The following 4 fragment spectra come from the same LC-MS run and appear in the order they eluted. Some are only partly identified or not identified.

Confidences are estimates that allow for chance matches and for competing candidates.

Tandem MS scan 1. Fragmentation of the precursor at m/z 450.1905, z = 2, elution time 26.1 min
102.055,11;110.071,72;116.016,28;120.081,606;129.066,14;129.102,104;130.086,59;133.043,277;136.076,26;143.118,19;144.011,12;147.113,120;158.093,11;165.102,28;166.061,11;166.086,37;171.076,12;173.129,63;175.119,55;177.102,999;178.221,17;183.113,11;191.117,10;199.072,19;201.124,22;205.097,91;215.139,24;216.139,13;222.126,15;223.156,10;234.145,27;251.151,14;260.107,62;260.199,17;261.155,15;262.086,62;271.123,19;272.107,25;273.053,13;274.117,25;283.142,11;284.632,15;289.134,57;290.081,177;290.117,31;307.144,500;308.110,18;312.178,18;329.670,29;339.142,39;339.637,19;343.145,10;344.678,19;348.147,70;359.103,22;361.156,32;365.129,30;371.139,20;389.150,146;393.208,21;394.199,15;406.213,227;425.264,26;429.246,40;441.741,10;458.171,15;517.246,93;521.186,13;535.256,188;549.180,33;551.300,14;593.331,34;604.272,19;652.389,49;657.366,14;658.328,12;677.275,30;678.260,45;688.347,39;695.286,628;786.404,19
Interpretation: unknown

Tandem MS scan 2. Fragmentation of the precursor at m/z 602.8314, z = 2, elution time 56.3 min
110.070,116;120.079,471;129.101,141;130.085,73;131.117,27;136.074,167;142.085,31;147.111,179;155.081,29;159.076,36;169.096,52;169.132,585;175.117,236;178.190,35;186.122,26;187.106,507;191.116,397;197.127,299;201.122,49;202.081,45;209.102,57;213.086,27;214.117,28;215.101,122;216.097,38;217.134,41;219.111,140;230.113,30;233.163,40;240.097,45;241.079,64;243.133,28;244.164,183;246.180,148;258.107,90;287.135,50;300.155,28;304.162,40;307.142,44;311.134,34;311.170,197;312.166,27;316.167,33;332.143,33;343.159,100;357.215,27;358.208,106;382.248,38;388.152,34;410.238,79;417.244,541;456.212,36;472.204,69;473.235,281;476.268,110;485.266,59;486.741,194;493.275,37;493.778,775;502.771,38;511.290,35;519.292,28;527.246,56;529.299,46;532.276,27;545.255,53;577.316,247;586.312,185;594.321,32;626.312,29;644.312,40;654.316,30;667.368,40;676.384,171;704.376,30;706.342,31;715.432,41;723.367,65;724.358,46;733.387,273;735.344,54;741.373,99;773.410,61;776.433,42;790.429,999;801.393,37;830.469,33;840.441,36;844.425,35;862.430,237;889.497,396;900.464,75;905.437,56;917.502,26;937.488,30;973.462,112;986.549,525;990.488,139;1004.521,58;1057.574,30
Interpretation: unidentified
Part of the spectrum fits: DVQEFIDNPK [z=2] - 147.111 y1; 215.101 b2; 244.164 y2; 343.159 b3; 358.208 y3; 472.204 b4; 473.235 y4; 733.387 y6; 862.430 y7; 990.488 y8

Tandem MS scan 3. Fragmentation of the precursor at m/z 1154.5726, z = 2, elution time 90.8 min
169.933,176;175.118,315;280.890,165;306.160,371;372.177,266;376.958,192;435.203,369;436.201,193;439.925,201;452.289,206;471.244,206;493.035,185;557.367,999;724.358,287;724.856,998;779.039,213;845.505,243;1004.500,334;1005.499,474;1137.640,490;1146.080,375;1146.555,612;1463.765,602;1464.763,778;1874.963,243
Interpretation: no reliable match

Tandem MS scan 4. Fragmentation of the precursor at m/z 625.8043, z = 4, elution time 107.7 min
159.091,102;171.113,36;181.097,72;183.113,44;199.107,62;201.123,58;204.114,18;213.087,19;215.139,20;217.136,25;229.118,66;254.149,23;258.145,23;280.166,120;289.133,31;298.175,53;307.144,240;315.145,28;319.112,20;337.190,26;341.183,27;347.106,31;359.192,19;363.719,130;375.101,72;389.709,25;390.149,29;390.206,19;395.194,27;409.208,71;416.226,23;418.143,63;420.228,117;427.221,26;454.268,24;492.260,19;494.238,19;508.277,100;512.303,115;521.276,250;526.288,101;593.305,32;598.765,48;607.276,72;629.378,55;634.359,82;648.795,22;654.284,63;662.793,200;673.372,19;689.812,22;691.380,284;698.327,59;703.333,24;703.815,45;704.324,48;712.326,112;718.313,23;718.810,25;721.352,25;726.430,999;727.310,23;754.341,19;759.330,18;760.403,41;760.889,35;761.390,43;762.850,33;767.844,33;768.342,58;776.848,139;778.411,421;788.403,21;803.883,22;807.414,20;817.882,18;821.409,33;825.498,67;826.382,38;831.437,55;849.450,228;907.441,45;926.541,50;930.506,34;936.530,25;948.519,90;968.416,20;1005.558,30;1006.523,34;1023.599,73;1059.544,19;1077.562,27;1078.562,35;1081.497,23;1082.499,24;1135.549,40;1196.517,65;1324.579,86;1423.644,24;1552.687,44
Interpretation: unidentified
Part of the spectrum fits: LDPTVPPLPFR [z=2] - 229.118 b2; 427.221 b4; 526.288 b5; 629.378 y5; 726.430 y6; 825.498 y7; 926.541 y8; 1023.599 y9

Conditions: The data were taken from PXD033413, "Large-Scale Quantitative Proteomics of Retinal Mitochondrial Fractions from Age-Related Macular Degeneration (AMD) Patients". Source organism: Homo sapiens. Cleavage enzyme: trypsin. Instrument for these spectra: Orbitrap Fusion Lumos.